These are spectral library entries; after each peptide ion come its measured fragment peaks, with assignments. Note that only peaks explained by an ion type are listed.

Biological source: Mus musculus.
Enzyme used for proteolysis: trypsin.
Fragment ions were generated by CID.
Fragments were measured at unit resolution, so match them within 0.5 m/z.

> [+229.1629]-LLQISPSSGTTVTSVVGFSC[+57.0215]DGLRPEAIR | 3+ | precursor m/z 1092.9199
343.21 9 b_1
359.18 7 y_3
456.25 100 b_2
556.25 5 a_3
584.26 36 b_3
697.28 30 b_4
698.36 13 b_4+i
739.32 3 y_13²⁺
766.37 3 b_5-H2O
784.31 36 b_5
785.37 7 b_5+i
881.95 3 y_16²⁺
894.42 5 y_8-NH3
911.53 28 y_8
968.49 5 b_7
1055.42 4 b_8
1082.86 8 y_20²⁺
1198.55 5 y_23²⁺
1247.24 66 y_24²⁺
1281.69 10 y_25-H2O²⁺
1290.41 42 y_25²⁺
1347.21 77 y_26²⁺
1411.33 39 y_27²⁺
1413.68 6 b_12
1460.15 54 b_26²⁺
1467.63 46 y_28²⁺
1495.32 7 b_27²⁺
1551.66 14 b_28²⁺
1799.87 5 b_16
How sure: 99%